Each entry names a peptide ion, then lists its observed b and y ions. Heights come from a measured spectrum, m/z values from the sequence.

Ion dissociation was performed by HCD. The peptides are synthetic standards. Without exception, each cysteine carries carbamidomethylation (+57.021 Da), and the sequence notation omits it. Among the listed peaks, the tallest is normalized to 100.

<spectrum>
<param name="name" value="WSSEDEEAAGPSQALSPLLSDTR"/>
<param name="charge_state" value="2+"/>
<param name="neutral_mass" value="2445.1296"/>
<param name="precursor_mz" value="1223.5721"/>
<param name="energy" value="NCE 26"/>
<mz_array>175.119 274.119 276.167 391.194 478.226 490.193 591.310 605.220 704.394 734.263 801.446 863.305 888.479 934.342 1001.563 1005.380 1062.401 1072.600 1087.016 1200.658 1287.690 1374.544 1384.743 1441.765 1445.582 1512.802 1558.666 1583.839 1645.698 1712.881 1841.924 1968.919</mz_array>
<intensity_array>5 2 24 6 25 3 12 6 3 4 80 8 63 14 22 19 11 28 3 7 5 5 47 100 6 46 8 27 9 7 3 1</intensity_array>
<label>"y1" "b2" "y2" "y3" "y4" "b4" "y5" "b5" "y6" "b6" "y7" "b7" "y8" "b8" "y9" "b9" "b10" "y10" "y21^2" "y11" "y12" "b13" "y13" "y14" "b14" "y15" "b15" "y16" "b16" "y17" "y18" "b19"</label>
</spectrum>

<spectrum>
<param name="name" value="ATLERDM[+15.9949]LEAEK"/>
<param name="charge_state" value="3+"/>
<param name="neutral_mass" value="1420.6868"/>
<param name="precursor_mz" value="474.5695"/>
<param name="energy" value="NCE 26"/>
<mz_array>147.113 173.092 276.155 347.193 476.235 504.245 568.766 589.319 625.308 675.832</mz_array>
<intensity_array>3 14 1 3 2 5 34 2 100 24</intensity_array>
<label>"y1" "b2" "y2" "y3" "y4" "y8^2" "y9^2" "y5" "y10^2" "y11^2"</label>
</spectrum>

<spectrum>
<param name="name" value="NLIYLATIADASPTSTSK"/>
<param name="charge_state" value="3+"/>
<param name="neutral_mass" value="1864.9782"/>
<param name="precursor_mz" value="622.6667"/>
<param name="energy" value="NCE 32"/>
<mz_array>147.113 228.134 234.145 310.666 335.193 341.218 422.225 504.282 523.272 617.366 620.325 688.403 707.357 778.394 789.451 893.421 964.458 1077.542 1178.590 1249.627</mz_array>
<intensity_array>33 100 17 18 6 89 5 34 5 27 61 19 35 27 22 43 52 8 7 6</intensity_array>
<label>"y1" "b2" "y2" "y6^2" "y3" "b3" "y4" "b4" "y5" "b5" "y6" "b6" "y7" "y8" "b7" "y9" "y10" "y11" "y12" "y13"</label>
</spectrum>

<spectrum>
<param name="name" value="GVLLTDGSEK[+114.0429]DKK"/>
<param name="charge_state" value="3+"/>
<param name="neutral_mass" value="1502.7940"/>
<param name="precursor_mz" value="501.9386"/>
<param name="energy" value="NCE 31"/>
<mz_array>147.113 157.097 270.181 275.208 390.235 424.727 453.238 510.751 561.275 617.817 632.373 656.361 674.359 761.415 905.469 1020.496 1121.543</mz_array>
<intensity_array>7 19 14 14 3 2 19 18 100 76 5 2 80 4 15 12 17</intensity_array>
<label>"y1" "b2" "b3" "y2" "y3" "y6^2" "y7^2" "y8^2" "y9^2" "y10^2" "y4" "b7" "y11^2" "y5" "y7" "y8" "y9"</label>
</spectrum>

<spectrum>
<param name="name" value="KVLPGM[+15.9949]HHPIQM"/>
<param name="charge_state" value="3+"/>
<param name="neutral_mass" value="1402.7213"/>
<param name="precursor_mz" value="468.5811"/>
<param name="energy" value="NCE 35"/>
<mz_array>150.058 228.171 278.117 341.255 391.201 458.745 488.254 495.329 507.271 532.244 563.813 625.313 627.842 779.423 916.482</mz_array>
<intensity_array>100 17 25 43 3 80 10 10 30 8 35 10 7 27 22</intensity_array>
<label>"y1" "b2" "y2" "b3" "y3" "b8^2" "y4" "b5" "b9^2" "y9^2" "b10^2" "y5" "b11^2" "b7" "b8"</label>
</spectrum>

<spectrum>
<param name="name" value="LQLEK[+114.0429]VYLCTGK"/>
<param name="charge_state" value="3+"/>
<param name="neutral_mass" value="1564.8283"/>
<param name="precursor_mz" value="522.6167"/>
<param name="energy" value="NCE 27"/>
<mz_array>147.113 204.134 242.150 289.652 305.182 355.234 363.711 371.184 413.245 465.213 484.277 494.777 541.787 578.297 606.308 662.850 726.414 726.879 741.360 825.483 840.428 988.546 1082.566</mz_array>
<intensity_array>9 8 57 4 14 8 5 11 3 43 11 3 19 70 13 59 18 12 100 15 28 4 7</intensity_array>
<label>"y1" "y2" "b2" "y5^2" "y3" "b3" "b5^2" "y6^2" "b6^2" "y4" "b4" "b7^2" "y8^2" "y5" "y9^2" "y10^2" "b5" "y11^2" "y6" "b6" "y7" "b7" "y8"</label>
</spectrum>

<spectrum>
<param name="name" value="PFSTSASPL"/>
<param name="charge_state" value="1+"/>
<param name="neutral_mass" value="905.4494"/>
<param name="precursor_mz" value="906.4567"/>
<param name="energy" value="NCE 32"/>
<mz_array>229.155 245.128 316.187 332.160 433.208 520.240 591.277 678.309</mz_array>
<intensity_array>100 69 28 93 20 18 30 32</intensity_array>
<label>"y2" "b2" "y3" "b3" "b4" "b5" "b6" "b7"</label>
</spectrum>

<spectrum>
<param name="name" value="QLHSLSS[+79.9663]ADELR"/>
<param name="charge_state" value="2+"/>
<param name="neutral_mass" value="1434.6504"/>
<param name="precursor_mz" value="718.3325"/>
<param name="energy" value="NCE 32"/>
<mz_array>175.119 242.150 288.203 379.209 417.246 466.241 532.273 579.325 597.761 603.310 770.308 857.340 970.424 1057.456 1194.515</mz_array>
<intensity_array>76 16 100 76 79 22 13 17 94 56 13 19 27 81 19</intensity_array>
<label>"y1" "b2" "y2" "b3" "y3" "b4" "y4" "b5" "y10^2" "y5" "y6" "y7" "y8" "y9" "y10"</label>
</spectrum>

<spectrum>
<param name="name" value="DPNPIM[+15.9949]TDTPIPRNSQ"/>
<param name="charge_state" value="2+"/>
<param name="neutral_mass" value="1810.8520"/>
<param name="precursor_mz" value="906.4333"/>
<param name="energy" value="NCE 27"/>
<mz_array>147.076 213.087 327.130 424.183 504.252 537.267 601.305 684.302 743.372 800.393 811.442 848.920 900.377 912.490 1001.424 1027.517 1128.564 1211.561 1275.600 1388.684 1485.737</mz_array>
<intensity_array>16 10 15 8 7 19 100 11 89 27 59 17 9 34 12 21 37 25 40 5 47</intensity_array>
<label>"y1" "b2" "b3" "b4" "y4" "b5" "y5" "b6" "y13^2" "y14^2" "y7" "y15^2" "b8" "y8" "b9" "y9" "y10" "b11" "y11" "y12" "y13"</label>
</spectrum>

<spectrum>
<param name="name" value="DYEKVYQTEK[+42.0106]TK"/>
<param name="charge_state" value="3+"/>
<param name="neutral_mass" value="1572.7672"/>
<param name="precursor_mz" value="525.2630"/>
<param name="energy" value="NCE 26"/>
<mz_array>147.113 248.160 279.098 324.682 408.140 418.266 463.716 536.235 547.309 583.824 635.304 648.356 729.877 776.415 798.367 926.425 939.478 1038.547</mz_array>
<intensity_array>3 4 15 4 3 9 4 3 13 12 10 100 3 7 7 2 8 5</intensity_array>
<label>"y1" "y2" "b2" "y5^2" "b3" "y3" "b7^2" "b4" "y4" "y9^2" "b5" "y5" "y11^2" "y6" "b6" "b7" "y7" "y8"</label>
</spectrum>

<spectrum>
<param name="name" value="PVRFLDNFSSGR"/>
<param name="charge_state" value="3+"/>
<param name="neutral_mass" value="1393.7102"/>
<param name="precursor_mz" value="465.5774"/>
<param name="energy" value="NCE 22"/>
<mz_array>197.128 203.606 232.140 277.140 307.195 319.172 334.162 364.708 406.204 421.730 495.264 538.780 553.273 599.802 613.382 649.336 667.316 728.409 782.343 842.452 989.520</mz_array>
<intensity_array>5 5 4 8 4 30 7 21 100 32 20 6 26 15 4 18 11 16 4 40 2</intensity_array>
<label>"b2" "y4^2" "y2" "y5^2" "b5^2" "y3" "y6^2" "b6^2" "y4" "b7^2" "b8^2" "b9^2" "y5" "y10^2" "b5" "y11^2" "y6" "b6" "y7" "b7" "b8"</label>
</spectrum>

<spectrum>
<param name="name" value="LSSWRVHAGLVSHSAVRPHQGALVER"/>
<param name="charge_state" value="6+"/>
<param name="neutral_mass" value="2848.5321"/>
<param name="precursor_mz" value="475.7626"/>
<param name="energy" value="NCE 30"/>
<mz_array>175.119 201.123 202.119 258.661 304.162 403.230 433.735 455.249 469.254 497.764 506.604 516.314 519.618 548.629 554.307 563.306 581.652 587.351 603.841 630.336 631.360 638.354 644.373 647.357 662.033 666.878 693.377 710.394 729.404 755.070 778.749 822.440 871.974 1006.543</mz_array>
<intensity_array>45 20 11 3 66 100 11 4 9 17 3 37 8 3 14 7 4 3 4 3 9 13 16 13 4 15 19 38 4 7 7 10 3 3</intensity_array>
<label>"y1" "b2" "y3^2" "y4^2" "y2" "y3" "b7^2" "y8^2" "b8^2" "b9^2" "b14^3" "y4" "y14^3" "y15^3" "b10^2" "b16^3" "y16^3" "y5" "b11^2" "b5" "y11^2" "y18^3" "y6" "b12^2" "y19^3" "y12^2" "b19^3" "y13^2" "b6" "b21^3" "b22^3" "y15^2" "y16^2" "y9"</label>
</spectrum>